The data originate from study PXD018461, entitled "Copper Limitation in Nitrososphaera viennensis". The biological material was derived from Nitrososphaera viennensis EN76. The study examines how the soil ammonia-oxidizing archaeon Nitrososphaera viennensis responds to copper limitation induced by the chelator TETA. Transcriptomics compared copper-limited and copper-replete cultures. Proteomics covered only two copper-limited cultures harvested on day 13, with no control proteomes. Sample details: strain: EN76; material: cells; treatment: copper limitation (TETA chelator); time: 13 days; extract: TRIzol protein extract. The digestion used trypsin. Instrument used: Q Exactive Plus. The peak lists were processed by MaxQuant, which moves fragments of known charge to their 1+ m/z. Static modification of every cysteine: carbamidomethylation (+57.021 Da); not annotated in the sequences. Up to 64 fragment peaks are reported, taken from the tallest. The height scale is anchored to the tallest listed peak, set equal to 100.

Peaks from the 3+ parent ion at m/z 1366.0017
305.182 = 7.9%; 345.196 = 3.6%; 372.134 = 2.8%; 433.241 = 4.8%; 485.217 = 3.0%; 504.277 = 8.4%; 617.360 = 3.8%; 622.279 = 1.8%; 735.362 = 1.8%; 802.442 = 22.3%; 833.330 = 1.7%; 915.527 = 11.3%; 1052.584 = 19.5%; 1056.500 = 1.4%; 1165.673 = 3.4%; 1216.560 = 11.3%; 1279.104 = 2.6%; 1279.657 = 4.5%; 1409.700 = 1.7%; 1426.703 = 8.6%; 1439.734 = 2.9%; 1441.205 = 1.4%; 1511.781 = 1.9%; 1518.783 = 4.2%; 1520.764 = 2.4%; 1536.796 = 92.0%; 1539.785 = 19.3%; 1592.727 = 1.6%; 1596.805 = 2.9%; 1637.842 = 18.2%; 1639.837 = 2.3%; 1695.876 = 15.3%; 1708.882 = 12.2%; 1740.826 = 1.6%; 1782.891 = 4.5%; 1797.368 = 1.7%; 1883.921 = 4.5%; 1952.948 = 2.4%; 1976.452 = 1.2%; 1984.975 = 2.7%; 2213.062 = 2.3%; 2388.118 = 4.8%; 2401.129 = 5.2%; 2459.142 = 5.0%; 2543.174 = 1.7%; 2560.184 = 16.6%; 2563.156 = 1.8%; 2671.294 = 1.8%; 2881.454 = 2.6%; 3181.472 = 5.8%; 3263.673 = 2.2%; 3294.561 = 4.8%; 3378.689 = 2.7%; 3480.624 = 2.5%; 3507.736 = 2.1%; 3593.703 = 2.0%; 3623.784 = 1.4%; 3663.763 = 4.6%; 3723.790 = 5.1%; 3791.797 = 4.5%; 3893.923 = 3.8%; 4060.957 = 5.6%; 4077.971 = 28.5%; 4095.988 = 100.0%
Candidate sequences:
- AMGLTDEDLNRPIIGVSTTCNEATPCNIHLGQLAQSAK (confidence 0.99)
Elemental formula: C170H283N51O60S3 | Calculated mass: 4094.9823 Da | Error: +0.2 ppm | Backbone bonds with an ion: 26 of 37 | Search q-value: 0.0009 | Source protein: Dihydroxy-acid dehydratase (ilvD, A0A060HN71) | Location: 23-60
Identified fragments:
  305.182 y(3)+
  372.134 internal PCN
  433.241 y(4)+
  485.217 internal PCNI
  504.277 y(5)+
  617.360 y(6)+
  622.279 internal PCNIH
  735.362 internal PCNIHL
  802.442 y(8)+
  833.330 b(8)+
  915.527 y(9)+
  1052.584 y(10)+
  1056.500 y(19)++
  1165.673 y(11)+
  1216.560 b(11)+
  1279.104 y(24)++
  1426.703 b(13)+
  1439.734 y(13)+
  1511.781 a(14)+
  1518.783 y(28)++
  1536.796 y(14)+
  1539.785 b(14)+
  1596.805 b(15)+
  1637.842 y(15)+
  1695.876 b(16)+
  1708.882 y(16)+
  1782.891 b(17)+
  2213.062 y(20)+
  2388.118 b(22)+
  2401.129 y(22)+
  2459.142 b(23)+
  2543.174 b(24)-NH3+
  2560.184 b(24)+
  3181.472 b(29)+
  3263.673 y(30)+
  3294.561 b(30)+
  3378.689 y(31)+
  3507.736 y(32)+
  3663.763 b(34)+
  3723.790 y(34)+
  3791.797 b(35)+
  3893.923 y(36)+
  4095.988 parent+